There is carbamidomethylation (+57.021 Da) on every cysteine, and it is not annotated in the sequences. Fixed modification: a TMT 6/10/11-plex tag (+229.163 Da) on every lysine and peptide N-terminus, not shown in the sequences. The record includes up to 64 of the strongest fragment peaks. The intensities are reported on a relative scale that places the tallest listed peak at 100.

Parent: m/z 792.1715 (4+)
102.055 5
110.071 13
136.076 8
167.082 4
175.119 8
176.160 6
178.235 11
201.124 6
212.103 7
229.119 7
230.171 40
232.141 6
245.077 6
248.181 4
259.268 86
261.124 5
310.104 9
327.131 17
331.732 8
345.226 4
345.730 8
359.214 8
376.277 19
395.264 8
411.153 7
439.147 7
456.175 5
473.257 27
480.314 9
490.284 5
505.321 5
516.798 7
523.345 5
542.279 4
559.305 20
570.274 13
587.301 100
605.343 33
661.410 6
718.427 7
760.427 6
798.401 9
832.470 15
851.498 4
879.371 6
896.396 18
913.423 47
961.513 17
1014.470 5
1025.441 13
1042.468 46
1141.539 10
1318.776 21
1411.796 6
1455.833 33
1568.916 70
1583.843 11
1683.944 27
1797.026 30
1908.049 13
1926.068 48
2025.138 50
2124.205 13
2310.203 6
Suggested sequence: ENNPNDEVVELDLHKENLPYLGR
Conf.: confident
Other possibilities: none found
Mods: only the fixed ones
Theoretical neutral mass: 3164.6508 Da
Error: +1.9 ppm
Backbone bonds with an ion: 20 of 22
Protein: FMN-dependent NADH:quinone oxidoreductase 1 (azoR1, O35022)
Location: 32-54
Measured neutral mass: 3164.657 Da
Order not shown by the fragments: P4-N5, P19-Y20
Fragment assignments: 587.301 is b3, 1568.916 is y11, 2025.138 is y15, 1926.068 is y14, 913.423 is b6, 1042.468 is b7, 230.171 is tag ion, 605.343 is y5, 1455.833 is y10, 1797.026 is y13, 1683.944 is y12, 473.257 is b2, 1318.776 is y9, 559.305 is a3, 896.396 is b6-NH3, 961.513 is y8, 327.131 is int(PND), 832.470 is y7, 1025.441 is b7-NH3, 2124.205 is y16, 110.071 is imm H, 1908.049 is y14-H2O, 570.274 is b3-NH3, 1141.539 is b8, 798.401 is b5, 136.076 is imm Y, 175.119 is y1, 359.214 is b1, 718.427 is y6, 212.103 is int(NP), 229.119 is int(EV), 201.124 is int(EV-CO), 232.141 is y2, 245.077 is int(DE), 1014.470 is a7, 102.055 is imm E, 456.175 is int(PNDE), 261.124 is int(PY), 345.226 is y3

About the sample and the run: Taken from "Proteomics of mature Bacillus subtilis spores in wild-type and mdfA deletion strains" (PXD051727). This one is from Bacillus subtilis PY79. Recorded for this sample: strain: PY79; material: mature spores; extract: high pH reversed-phase peptide fraction; fraction: 3. The proteins had been digested by trypsin. Acquired on Orbitrap Fusion.